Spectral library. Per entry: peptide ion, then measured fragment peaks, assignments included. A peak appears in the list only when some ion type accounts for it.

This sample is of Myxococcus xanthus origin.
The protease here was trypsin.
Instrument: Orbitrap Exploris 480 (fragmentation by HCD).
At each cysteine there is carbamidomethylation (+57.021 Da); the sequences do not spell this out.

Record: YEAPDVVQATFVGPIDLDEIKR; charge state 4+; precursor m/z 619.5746
265.119 44 a2
284.123 15 int APD
293.113 44 b2
312.155 25 int PDV
364.151 21 b3
383.192 12 int APDV
545.343 12 y4
549.812 50 y9^2+
578.323 100 y10^2+
627.857 51 y11^2+
647.304 16 a6
660.374 23 y5
675.298 60 b6
701.388 24 y12^2+
751.916 23 y13^2+
773.454 21 y6
787.428 17 y14^2+
842.454 11 y15-H2O^2+
888.479 51 y7
1001.568 12 y8
1098.625 30 y9
1155.639 73 y10
1254.707 14 y11
P(correct): 99%